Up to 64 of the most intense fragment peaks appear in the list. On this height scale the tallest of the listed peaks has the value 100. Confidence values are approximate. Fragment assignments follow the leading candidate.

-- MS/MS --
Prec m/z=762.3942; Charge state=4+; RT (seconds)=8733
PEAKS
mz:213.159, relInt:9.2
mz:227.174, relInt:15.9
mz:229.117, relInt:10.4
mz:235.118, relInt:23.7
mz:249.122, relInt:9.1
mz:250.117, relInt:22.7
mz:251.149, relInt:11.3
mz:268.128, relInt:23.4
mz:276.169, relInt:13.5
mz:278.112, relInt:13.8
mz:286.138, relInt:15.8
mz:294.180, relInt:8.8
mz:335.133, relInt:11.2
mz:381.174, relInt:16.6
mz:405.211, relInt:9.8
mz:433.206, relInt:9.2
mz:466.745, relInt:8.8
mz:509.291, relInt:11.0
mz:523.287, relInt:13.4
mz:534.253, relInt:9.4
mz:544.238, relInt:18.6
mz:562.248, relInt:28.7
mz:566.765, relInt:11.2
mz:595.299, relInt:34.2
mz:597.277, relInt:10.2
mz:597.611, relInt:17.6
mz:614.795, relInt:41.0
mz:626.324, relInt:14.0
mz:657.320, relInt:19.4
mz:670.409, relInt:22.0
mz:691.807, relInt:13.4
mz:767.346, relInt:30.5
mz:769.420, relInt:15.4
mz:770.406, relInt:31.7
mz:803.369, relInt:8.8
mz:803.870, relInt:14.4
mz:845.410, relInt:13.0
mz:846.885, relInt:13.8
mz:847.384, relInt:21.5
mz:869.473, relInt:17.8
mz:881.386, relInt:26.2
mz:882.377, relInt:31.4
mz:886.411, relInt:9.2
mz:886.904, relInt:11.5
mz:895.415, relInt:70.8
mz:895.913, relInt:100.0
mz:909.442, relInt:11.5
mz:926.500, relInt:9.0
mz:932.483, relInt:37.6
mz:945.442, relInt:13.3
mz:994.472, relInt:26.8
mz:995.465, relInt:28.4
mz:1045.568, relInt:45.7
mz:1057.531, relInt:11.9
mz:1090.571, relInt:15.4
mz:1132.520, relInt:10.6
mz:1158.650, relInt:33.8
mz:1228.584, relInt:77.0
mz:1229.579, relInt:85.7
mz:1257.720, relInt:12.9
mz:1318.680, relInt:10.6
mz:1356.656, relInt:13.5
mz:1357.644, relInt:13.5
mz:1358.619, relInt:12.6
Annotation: 595.299 = y4, 767.346 = y6 +GD, 881.386 = y7 +N, 994.472 = y8 +L, 1228.584 = y10 +PH, 614.795 = y10++, 803.369 = y13++ +TFE, 846.885 = y14++ +S, 895.415 = y15++ +P, 597.277 = y15+++, 276.169 = b2 +FK, 769.420 = b7, 932.483 = b8 +Y, 466.745 = b8++, 1045.568 = b9 +L, 523.287 = b9++, 1158.650 = b10 +I, 1257.720 = b11 +V, 886.411 = y15-H2O++, 886.904 = y15-NH3++, 213.159 = IV internal, 227.174 = LI internal, 235.118 = PH internal, 249.122 = TF internal, 251.149 = HL internal, 268.128 = PST-H2O internal, 286.138 = PST internal, 381.174 = PPGE internal, 433.206 = PSTF internal, 544.238 = PPGEY internal, 562.248 = PSTFE internal, 657.320 = PPGEYL internal, 597.611 = y15+++ iso1, 803.870 = y13++ iso1, 847.384 = y14++ iso1, 895.913 = y15++ iso1, 1229.579 = y10 iso1
Assignment: FKLPPGEYLIVPSTFEPHLNGDFC(+57.02)IR [almost certain]
Modified residues: carbamidomethylation on C24 | Elemental formula: C143H212N34O38S | Precursor error: +1.8 ppm | Intensity explained: 71% | Cleavages seen: 13 of 25 | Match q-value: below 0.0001 | Observed mass: 3045.548 Da

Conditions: The specimen is from Sparus aurata. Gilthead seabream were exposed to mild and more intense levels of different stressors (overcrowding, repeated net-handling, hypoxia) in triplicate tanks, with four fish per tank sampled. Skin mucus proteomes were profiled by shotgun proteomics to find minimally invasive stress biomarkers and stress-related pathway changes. Conditions of this sample: material: skin mucus; treatment: hypoxia. Protease used: trypsin. Note that the instrument was Q Exactive.